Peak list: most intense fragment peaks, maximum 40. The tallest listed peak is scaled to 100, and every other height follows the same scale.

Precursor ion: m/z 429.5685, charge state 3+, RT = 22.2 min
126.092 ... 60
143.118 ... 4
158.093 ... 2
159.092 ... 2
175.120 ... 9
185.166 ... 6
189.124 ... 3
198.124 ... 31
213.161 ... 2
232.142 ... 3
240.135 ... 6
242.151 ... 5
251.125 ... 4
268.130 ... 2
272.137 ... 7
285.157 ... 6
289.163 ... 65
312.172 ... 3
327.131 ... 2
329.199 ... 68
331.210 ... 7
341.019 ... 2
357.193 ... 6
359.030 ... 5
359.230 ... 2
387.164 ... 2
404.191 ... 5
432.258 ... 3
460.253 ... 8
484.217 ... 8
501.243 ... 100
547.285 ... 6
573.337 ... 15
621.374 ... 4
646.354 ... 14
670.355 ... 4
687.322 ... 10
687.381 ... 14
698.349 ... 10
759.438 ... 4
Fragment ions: 158.093 is y1-NH3+, 159.092 is Imm-W, 175.120 is y1+, 251.125 is y4++, 272.137 is y2-NH3+, 289.163 is y2+, 327.131 is int(PDN), 387.164 is y3-NH3+, 404.191 is y3+, 484.217 is y4-NH3+, 501.243 is y4+, 547.285 is b9-H2O++, 687.322 is y5+
First choice: LSNRKWPDNR with an M+1 precursor
Conf.: fairly confident, 85%
PTMs: none
Chemical formula: C55H88N20O16
Bonds covered: 5 of 9
Observed mass: 1285.684 Da (M+1 peak)
Residues the ladder does not order: L1-K5

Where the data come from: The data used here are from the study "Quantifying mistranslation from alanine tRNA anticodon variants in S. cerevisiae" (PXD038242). Organism of origin: Saccharomyces cerevisiae. Conditions of this sample: material: cells; medium: medium lacking leucine and uracil. Peptides were generated by digestion with trypsin. Fragmentation was carried out by HCD, with Orbitrap Eclipse as the instrument.